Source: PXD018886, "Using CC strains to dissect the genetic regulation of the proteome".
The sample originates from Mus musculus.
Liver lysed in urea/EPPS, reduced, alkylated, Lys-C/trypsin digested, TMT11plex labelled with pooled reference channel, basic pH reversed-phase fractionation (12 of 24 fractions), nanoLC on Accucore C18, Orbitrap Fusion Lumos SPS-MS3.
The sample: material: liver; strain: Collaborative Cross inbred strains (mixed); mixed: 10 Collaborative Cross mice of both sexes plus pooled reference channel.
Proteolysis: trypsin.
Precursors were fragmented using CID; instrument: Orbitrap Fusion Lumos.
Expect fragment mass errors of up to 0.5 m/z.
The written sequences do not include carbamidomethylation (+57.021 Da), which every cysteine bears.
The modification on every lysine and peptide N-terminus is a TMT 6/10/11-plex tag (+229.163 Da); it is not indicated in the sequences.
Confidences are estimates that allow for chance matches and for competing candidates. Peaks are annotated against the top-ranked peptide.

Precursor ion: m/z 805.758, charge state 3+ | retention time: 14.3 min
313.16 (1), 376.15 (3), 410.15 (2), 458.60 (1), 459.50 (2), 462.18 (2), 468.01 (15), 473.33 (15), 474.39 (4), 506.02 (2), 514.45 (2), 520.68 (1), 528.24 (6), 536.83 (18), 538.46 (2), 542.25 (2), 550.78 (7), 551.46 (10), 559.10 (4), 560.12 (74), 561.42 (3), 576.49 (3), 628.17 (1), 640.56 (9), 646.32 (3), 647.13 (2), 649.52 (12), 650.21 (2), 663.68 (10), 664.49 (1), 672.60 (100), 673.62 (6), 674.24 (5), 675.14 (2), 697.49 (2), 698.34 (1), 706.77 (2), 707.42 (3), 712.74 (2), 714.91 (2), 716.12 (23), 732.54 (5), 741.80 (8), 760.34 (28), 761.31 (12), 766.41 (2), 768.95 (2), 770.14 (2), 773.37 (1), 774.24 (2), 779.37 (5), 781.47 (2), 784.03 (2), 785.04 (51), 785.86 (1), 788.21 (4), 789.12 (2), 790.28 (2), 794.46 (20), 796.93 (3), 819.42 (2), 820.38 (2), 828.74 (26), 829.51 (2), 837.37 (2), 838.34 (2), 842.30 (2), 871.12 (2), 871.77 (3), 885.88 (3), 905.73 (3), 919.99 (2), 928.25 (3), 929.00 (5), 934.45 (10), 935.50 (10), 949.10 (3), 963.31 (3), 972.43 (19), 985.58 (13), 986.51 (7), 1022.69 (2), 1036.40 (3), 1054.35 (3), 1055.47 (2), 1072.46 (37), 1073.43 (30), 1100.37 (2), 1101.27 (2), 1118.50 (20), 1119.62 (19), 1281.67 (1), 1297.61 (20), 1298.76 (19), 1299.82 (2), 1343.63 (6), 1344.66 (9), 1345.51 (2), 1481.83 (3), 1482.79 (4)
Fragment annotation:
y1 +K	376.15
y2 +P	473.33
y4 +NS	674.24
y6 +PY	934.45
y6^2	468.01
y8 +PS	1118.50
y10 +PQ	1343.63
y10^2	672.60
y11^2 +S	716.12
y13^2 +PQ	828.74
b4	646.32
b5 +N	760.34
b8 +PQS	1072.46
b8^2	536.83
b10 +PQ	1297.61
b10^2	649.52
b12 +PS	1481.83
b16^2	972.43
y11-H2O^2	706.77
b10-H2O^2	640.56
y3 or y8^2	560.12
y16^2 or b7	985.58
y2+i	474.39
b4+i	647.13
y4+i	675.14
b5+i	761.31
b8+i	1073.43
b10+i	1298.76
Proposed peptides:
#1 DTLSNPQSPQPSPYNSPK [almost certain, 99%]
Modified residues: only the fixed ones; Intensity explained: 64%; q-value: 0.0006; From protein: E3 ubiquitin-protein ligase NEDD4-like (Nedd4l, Q8CFI0); Protein positions: 501-518; Species: Mus musculus; Order not fixed by the main ion series: D1-S4, P6-Q7, P9-Q10, P11-S12, P13-Y14, N15-S16